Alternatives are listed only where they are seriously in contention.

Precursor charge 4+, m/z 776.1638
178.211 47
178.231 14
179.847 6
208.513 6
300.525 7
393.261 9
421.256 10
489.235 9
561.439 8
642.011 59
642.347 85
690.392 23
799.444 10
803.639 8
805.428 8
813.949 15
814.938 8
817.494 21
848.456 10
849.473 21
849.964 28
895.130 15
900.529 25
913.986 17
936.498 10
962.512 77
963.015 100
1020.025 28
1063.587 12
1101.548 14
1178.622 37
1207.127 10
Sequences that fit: {"AVLHPTAPLYDPEAK[GG]QLRPAC[Carbamidomethyl]AQALTR": "90%"}
Modified residues: a diglycine remnant of ubiquitin on K15 and carbamidomethylation on C21; Chemical formula: C136H221N41O40S; Theoretical neutral mass: 3100.6240 Da; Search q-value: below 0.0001; From protein: Mitochondrial Rho GTPase 2 (RHOT2, Q8IXI1); Species: Homo sapiens; Measured neutral mass: 3100.626 Da; Residues the ladder does not order: A1-H4, P5-A7, P8-L9, K15-R27
Ion assignments:
813.949	y13^2
849.473	y14^2 +A
913.986	y15^2 +E
962.512	y16^2 +P
642.011	y16^3
1020.025	y17^2 +D
1101.548	y18^2 +Y
421.256	b4
690.392	b7 +PTA
900.529	b9 +PL
1063.587	b10 +Y
1178.622	b11 +D
805.428	y13-17^2
393.261	a4
489.235	internal PLYD
642.347	y16^3 isotope
963.015	y16^2 isotope

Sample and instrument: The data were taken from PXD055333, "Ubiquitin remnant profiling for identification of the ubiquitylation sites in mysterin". Sample origin: Homo sapiens. The proteins had been digested by trypsin. Peptides were fragmented with HCD and the spectra were recorded on Orbitrap Fusion Lumos.